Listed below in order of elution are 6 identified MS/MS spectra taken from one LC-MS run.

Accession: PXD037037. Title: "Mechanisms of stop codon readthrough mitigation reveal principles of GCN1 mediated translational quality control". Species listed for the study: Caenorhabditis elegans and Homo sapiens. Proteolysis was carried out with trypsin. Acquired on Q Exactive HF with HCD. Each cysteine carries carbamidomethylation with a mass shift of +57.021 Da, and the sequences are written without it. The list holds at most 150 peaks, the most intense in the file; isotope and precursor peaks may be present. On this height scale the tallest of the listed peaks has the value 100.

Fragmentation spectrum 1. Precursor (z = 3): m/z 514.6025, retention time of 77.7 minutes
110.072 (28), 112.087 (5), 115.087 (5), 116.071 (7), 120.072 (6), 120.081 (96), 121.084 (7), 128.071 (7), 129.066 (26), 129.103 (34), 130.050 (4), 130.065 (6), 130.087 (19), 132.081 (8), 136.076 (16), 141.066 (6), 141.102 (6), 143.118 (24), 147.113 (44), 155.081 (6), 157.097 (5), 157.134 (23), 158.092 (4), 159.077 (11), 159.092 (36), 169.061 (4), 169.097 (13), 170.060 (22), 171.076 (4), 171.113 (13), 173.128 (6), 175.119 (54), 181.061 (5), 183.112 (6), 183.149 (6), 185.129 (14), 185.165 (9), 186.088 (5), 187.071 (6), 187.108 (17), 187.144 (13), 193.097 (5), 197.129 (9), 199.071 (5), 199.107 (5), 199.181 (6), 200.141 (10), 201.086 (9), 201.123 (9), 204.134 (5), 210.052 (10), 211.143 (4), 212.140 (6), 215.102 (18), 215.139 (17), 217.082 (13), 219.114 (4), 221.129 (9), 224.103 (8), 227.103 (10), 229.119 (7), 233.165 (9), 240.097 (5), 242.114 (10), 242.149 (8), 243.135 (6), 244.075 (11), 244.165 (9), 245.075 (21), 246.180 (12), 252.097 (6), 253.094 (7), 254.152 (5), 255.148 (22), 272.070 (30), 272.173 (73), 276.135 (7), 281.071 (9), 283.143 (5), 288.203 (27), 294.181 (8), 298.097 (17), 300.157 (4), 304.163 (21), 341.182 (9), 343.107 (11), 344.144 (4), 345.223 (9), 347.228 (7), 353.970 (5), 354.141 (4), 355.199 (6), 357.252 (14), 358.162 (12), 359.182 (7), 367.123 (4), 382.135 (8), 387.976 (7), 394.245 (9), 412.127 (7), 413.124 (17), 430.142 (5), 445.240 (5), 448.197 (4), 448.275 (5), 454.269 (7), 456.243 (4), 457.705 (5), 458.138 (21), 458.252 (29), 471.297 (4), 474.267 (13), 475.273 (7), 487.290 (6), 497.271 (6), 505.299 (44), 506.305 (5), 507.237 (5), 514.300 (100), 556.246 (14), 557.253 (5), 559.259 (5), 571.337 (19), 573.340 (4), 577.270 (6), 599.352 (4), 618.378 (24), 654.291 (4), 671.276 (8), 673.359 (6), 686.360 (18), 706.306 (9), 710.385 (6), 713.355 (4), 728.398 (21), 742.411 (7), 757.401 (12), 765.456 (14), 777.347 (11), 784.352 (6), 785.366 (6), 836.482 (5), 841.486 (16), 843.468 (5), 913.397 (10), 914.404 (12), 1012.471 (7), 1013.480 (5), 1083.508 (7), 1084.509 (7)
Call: M[+15.9949]KETAEAFLGTTVK - very high, 99%
Mods: oxidation on M1
Bonds covered: 10 of 13
Taxon: Caenorhabditis elegans
Fragment assignments: imm F 120.081; imm F M+1 121.084; y1-H2O 129.103; y1-NH3 130.087; y1 147.113; b2-CH4SO 212.140; y2 246.180; b2 276.135; b3-CH4SO 341.182; y3 347.228; y4 448.275; y9-H2O(2+) 474.267; y5-H2O 487.290; y5 505.299; y5 M+1 506.305; b5-H2O 559.259; b5 577.270; y6 618.378; b6 706.306; y7 765.456; b7 777.347; y8 836.482
Likely co-fragmented peptide: VDEIAVELDHDER [z=3] - y1 175.119; b2 215.102; y2 304.163; b3 344.144; y4 556.246; y5 671.276; y6 784.352; y7 913.397; y8 1012.471; y9 1083.508

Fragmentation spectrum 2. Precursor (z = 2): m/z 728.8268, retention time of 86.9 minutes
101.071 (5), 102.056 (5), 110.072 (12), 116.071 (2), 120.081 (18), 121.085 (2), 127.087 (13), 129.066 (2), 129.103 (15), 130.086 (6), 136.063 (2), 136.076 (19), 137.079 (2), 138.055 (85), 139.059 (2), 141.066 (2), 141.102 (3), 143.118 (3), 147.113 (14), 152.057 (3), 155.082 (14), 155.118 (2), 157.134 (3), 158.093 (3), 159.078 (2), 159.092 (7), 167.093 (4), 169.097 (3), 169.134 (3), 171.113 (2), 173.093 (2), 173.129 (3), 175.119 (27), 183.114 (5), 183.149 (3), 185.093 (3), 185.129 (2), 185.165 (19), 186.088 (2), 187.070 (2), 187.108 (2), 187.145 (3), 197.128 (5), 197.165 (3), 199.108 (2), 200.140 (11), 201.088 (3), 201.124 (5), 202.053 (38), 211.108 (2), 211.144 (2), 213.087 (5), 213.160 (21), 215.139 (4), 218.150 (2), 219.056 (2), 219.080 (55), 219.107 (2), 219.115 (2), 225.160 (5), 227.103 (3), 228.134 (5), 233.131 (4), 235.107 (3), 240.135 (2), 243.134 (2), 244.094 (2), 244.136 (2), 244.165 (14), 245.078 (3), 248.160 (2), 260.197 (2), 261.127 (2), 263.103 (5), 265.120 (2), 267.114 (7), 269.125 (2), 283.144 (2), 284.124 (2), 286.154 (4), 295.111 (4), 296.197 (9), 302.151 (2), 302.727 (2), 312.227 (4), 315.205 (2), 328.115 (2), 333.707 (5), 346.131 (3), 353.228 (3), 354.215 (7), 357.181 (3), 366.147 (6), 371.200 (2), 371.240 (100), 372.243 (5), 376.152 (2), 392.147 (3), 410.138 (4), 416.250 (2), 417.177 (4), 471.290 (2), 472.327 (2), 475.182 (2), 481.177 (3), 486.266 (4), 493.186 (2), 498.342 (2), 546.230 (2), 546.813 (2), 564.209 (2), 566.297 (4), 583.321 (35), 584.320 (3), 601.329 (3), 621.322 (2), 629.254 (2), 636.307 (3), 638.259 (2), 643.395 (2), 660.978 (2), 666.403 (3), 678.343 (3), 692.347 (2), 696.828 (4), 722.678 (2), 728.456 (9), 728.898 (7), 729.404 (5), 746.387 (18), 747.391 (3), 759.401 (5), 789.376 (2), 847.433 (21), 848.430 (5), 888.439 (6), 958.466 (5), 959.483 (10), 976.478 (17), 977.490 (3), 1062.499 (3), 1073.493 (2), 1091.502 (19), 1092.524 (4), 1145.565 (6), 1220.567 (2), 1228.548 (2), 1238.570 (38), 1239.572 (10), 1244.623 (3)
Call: AM[+15.9949]FDETYPDPVR - very high, 99%
Mods: oxidation on M2
Bonds covered: 9 of 11
Taxon: Caenorhabditis elegans
Fragment assignments: imm E 102.056; imm F 120.081; imm F M+1 121.085; imm Y 136.076; imm Y M+1 137.079; b2-CH4SO 155.082; y1-NH3 158.093; int. PV-CO 169.134; y1 175.119; int. PD-CO 185.093; int. PV 197.128; int. PD 213.087; b2 219.080; int. FD-CO 235.107; int. DE 245.078; int. FD 263.103; int. TY 265.120; int. M[+15.9949]F-CO 267.114; int. M[+15.9949]F 295.111; b3-CH4SO 302.151; y3-H2O 353.228; y3-NH3 354.215; b3 366.147; y3 371.240; y3 M+1 372.243; int. YPD 376.152; int. FDE 392.147; int. M[+15.9949]FD 410.138; b4-CH4SO 417.177; b4 481.177; y4 486.266; y5-NH3 566.297; y5 583.321; y5 M+1 584.320; parent-CH4SO(2+) 696.828; y6 746.387; y6 M+1 747.391; y7 847.433; y7 M+1 848.430; y8-H2O 958.466; y8 976.478; y8 M+1 977.490; y9-H2O 1073.493; y9 1091.502; y10-H2O 1220.567; y10 1238.570; y10 M+1 1239.572

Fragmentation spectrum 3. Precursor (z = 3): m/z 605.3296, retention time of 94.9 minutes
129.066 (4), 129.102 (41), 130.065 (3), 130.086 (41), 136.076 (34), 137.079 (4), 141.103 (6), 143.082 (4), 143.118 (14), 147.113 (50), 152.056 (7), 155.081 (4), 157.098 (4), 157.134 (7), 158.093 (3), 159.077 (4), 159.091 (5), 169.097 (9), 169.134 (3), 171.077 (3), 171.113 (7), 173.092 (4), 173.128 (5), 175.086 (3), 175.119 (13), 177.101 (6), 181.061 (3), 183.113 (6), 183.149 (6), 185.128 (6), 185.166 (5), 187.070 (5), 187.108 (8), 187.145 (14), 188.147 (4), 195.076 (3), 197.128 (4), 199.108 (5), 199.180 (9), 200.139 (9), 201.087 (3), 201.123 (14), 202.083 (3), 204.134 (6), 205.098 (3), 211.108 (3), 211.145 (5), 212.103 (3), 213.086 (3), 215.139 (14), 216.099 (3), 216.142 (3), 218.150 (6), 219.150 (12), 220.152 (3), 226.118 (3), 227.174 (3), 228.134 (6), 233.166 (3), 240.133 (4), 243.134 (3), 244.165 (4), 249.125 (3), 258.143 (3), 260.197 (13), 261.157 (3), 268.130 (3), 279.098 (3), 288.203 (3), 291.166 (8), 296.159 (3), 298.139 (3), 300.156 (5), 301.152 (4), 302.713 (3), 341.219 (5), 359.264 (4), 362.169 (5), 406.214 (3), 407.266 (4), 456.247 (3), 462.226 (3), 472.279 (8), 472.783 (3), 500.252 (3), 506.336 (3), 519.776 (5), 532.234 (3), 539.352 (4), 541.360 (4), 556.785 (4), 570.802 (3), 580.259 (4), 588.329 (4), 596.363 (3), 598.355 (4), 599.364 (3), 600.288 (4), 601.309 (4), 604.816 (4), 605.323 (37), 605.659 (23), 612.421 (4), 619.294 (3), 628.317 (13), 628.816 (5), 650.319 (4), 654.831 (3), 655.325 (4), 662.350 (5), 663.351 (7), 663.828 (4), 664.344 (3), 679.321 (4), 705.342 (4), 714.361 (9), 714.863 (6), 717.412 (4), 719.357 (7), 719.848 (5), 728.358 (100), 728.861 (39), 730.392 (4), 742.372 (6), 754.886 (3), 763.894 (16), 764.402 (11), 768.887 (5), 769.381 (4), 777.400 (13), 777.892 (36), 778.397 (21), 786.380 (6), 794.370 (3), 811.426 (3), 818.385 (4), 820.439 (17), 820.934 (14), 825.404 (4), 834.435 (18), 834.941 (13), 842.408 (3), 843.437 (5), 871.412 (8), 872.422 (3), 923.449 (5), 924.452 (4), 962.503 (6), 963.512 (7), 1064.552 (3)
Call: EVDRLEELRDAEVLK - very high, 98%
Mods: none
Bonds covered: 8 of 14
Fragment assignments: y1-H2O 129.102; y1-NH3 130.086; y1 147.113; a2 201.123; b2-H2O 211.108; y2 260.197; int. AEV 300.156; y3 359.264; y8(2+) 472.279; y8(2+) M+1 472.783; b4 500.252; b9(2+) 570.802; parent(3+) 605.323; parent(3+) M+1 605.659; b10(2+) 628.317; b10(2+) M+1 628.816; b11-H2O(2+) 654.831; b11-NH3(2+) 655.325; b12-H2O(2+) 719.357; b12-NH3(2+) 719.848; b12(2+) 728.358; b12(2+) M+1 728.861; b6 742.372; b13-H2O(2+) 768.887; b13(2+) 777.892; b13(2+) M+1 778.397; b14(2+) 834.435; b14(2+) M+1 834.941; b7 871.412; b7 M+1 872.422

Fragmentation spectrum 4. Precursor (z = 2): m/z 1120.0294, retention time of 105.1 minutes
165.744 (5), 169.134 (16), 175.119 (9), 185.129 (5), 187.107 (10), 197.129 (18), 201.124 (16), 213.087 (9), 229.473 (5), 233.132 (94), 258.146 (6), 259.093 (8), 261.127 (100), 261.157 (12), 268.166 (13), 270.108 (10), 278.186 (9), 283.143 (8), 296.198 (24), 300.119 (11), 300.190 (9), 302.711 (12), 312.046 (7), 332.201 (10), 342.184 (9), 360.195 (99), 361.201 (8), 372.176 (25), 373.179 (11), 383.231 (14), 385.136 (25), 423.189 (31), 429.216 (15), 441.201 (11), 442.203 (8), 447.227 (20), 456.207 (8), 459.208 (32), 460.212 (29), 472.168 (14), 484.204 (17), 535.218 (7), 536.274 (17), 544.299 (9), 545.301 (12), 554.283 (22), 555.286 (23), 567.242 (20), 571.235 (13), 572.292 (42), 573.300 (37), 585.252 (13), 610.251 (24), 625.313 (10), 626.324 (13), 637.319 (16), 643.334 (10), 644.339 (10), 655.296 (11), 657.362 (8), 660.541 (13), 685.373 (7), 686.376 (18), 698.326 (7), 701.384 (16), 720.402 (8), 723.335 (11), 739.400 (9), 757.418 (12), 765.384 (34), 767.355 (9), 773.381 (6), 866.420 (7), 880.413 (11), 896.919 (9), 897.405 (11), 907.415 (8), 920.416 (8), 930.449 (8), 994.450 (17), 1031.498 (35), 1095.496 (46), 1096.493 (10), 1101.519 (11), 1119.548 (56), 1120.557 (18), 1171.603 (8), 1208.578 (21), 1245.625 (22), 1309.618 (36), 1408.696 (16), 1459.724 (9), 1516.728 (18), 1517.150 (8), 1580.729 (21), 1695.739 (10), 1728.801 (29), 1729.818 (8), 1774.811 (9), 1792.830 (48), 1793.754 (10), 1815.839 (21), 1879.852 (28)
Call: M[+15.9949]LVSPDGDVTITNDGATIM[+15.9949]EK - very high, 99%
Mods: oxidation on M1 and oxidation on M19
Bonds covered: 14 of 20
Taxon: Caenorhabditis elegans
Fragment assignments: int. VS 187.107; b2-CH4SO 197.129; int. VT 201.124; int. PD 213.087; a2 233.132; y2-H2O 258.146; b2 261.127; int. PDG 270.108; b3-CH4SO 296.198; int. SPD 300.119; int. LVS 300.190; a3 332.201; b3-H2O 342.184; b3 360.195; b3 M+1 361.201; b4-CH4SO 383.231; int. PDGD 385.136; y3 423.189; b4-H2O 429.216; b4 447.227; int. PDGDV 484.204; y4 536.274; int. PDGDVT 585.252; y5 637.319; b7-H2O 698.326; y7-CH4SO 701.384; y7 765.384; b8-CH4SO 767.355; b9-CH4SO 866.420; y8 880.413; y17(2+) 896.919; y9-CH4SO 930.449; y9 994.450; y10-CH4SO 1031.498; y10 1095.496; y10 M+1 1096.493; y11 1208.578; y12-CH4SO 1245.625; y12 1309.618; y13 1408.696; y14-CH4SO 1459.724; y15 1580.729; y17-H2O 1774.811; y17 1792.830; y18 1879.852

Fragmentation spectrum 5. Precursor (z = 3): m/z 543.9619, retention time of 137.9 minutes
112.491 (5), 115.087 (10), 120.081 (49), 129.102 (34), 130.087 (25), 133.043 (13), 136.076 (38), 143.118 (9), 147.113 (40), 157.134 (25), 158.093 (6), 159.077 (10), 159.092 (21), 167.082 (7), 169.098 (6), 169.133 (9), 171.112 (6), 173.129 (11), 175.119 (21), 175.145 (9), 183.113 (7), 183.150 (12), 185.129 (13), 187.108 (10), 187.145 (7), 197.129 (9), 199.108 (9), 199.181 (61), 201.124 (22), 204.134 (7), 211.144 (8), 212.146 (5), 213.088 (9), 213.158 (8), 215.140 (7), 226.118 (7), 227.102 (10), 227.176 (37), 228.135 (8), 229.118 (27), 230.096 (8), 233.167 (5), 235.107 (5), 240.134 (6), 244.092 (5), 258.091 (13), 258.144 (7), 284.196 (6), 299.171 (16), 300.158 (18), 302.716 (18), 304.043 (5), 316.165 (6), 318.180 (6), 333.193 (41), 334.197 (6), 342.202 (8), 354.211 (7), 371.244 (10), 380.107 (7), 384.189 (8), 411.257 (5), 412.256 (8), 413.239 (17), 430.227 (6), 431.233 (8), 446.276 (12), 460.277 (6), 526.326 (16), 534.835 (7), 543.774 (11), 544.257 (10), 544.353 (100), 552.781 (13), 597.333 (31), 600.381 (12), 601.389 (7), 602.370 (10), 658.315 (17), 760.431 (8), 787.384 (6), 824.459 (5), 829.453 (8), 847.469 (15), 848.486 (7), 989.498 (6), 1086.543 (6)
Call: ILLDAPCSGTGVIWK - very high, 99%
Mods: only the fixed ones
Bonds covered: 8 of 14
Taxon: Caenorhabditis elegans
Fragment assignments: y1-H2O 129.102; y1-NH3 130.087; imm C(cam) 133.043; y1 147.113; imm W 159.092; a2 199.181; b2 227.176; int. TGV-H2O 240.134; int. TGV 258.144; int. LDA 300.158; y2-NH3 316.165; y2 333.193; y2 M+1 334.197; int. LLD 342.202; int. LLDA 413.239; y3 446.276; b5 526.326; y10(2+) 552.781; y5 602.370; y7 760.431; y8-H2O 829.453; y8 847.469; y9-H2O 989.498; y10-H2O 1086.543

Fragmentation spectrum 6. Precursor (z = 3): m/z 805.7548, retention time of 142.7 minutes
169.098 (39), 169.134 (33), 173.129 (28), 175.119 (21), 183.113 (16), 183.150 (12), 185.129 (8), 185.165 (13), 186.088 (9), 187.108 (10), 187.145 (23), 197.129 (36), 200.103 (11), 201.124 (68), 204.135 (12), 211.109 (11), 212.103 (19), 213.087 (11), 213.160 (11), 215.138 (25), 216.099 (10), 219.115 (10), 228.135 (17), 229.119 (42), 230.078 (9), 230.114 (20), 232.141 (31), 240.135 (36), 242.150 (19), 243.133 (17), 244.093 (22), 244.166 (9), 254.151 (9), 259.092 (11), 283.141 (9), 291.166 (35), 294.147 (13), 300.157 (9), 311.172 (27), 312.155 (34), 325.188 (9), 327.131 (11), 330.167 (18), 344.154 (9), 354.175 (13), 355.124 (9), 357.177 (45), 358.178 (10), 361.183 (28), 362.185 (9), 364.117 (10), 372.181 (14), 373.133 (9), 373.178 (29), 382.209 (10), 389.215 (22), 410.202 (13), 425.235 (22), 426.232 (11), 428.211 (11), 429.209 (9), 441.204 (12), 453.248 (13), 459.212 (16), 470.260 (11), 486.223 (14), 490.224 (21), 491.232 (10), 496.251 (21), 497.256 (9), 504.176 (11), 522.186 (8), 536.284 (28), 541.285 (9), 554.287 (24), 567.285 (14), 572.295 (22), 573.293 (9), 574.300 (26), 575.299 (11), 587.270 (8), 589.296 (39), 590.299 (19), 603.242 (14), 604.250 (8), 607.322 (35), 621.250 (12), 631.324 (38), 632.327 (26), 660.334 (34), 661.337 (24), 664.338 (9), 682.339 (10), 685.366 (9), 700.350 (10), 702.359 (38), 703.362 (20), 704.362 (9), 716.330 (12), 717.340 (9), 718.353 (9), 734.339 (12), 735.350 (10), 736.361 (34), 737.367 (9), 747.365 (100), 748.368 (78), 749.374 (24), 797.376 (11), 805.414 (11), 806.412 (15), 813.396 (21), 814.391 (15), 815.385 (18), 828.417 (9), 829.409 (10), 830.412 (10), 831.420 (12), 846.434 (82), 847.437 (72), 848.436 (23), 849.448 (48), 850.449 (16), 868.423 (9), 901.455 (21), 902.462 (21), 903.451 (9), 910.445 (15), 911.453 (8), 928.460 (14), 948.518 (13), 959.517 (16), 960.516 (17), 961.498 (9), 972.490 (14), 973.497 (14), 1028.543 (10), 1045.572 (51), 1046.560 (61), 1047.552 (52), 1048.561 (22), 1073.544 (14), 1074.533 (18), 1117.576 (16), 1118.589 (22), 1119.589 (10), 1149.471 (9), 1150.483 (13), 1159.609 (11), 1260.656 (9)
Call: EVTLEDQIVQTNPVLEAFGNAK - very high, 98%
Mods: none
Bonds covered: 14 of 21
Taxon: Caenorhabditis elegans
Fragment assignments: a2 201.124; b2-H2O 211.109; b2 229.119; int. NPV 311.172; b3-H2O 312.155; b3 330.167; int. DQI 357.177; int. DQI M+1 358.178; y4 389.215; int. TLED 459.212; int. LEDQ 486.223; y5 536.284; b5-H2O 554.287; b5 572.295; b5 M+1 573.293; y6 607.322; y7-H2O 718.353; y7 736.361; y7 M+1 737.367; b7-H2O 797.376; b7 815.385; y8 849.448; y8 M+1 850.449; b8-H2O 910.445; b8-H2O M+1 911.453; b8 928.460; y9 948.518; y10-NH3 1028.543; y10 1045.572; y11 1159.609; y12 1260.656
Likely co-fragmented peptide: SASEM[+15.9949]VLADDNFASIVSAVEEGR [z=3] - y1 175.119; y2 232.141; y3 361.183; y4 490.224; b5 522.186; y5 589.296; y6 660.334; b7 734.339; y7 747.365; y8 846.434; y9 959.517; b11 1149.471